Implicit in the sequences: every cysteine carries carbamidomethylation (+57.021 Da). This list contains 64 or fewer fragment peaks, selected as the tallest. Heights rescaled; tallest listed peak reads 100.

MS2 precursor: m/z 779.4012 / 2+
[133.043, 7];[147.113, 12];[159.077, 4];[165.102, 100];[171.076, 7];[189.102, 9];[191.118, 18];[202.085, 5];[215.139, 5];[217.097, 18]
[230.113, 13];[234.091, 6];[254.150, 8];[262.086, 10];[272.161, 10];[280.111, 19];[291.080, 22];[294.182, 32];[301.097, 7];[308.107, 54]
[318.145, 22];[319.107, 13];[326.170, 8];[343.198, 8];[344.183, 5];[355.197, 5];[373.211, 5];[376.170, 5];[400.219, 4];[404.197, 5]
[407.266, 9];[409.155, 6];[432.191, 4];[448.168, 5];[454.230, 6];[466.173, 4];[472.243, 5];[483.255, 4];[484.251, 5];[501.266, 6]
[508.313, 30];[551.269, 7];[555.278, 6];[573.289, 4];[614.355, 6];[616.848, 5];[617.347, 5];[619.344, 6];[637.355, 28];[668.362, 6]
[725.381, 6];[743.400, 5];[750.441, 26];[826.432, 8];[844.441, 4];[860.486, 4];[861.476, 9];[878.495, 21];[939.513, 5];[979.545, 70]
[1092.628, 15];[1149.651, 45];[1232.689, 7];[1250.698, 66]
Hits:
1. FCTGLTQIETLFK - 0.99
PTMs: only the fixed ones | Elemental formula: C71H112N16O21S | Calculated mass: 1556.7909 Da | Explained intensity: 67% | Bonds covered: 11 of 12 | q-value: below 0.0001 | Protein: Creatine kinase B-type (CKB, P12277) | Residues: 253-265 | Order not shown by the fragments: F1-C2
Assignments:
133.04,imm(C(cam))
147.11,y1+
159.08,int TG
215.14,int LT
230.11,int TQ
234.09,int CT-CO
254.15,int TGL-H2O
262.09,int CT
272.16,int TGL
280.11,a2+
294.18,y2+
301.10,int CTG-H2O
308.11,b2+
319.11,int CTG
326.17,int IET-H2O
343.20,int LTQ
344.18,int IET
373.21,int TGLT
400.22,int GLTQ
407.27,y3+
409.16,b3+
432.19,int CTGL
448.17,b4-H2O+
466.17,b4+
472.24,int TQIE
508.31,y4+
616.85,y11-H2O++
617.35,y11-H2O++ iso1
619.34,y5-H2O+
637.36,y5+
750.44,y6+
860.49,y7-H2O+
861.48,y7-NH3+
878.50,y7+
979.55,y8+
1092.63,y9+
1149.65,y10+
1232.69,y11-H2O+
1250.70,y11+

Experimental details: Taxonomy: Homo sapiens. The sample: material: retinal pigment epithelium, organelle-enriched fraction; clinical group: early AMD (Minnesota Grading System stage 2). The protein sample was treated with trypsin for digestion. The peptides were measured on Orbitrap Fusion Lumos.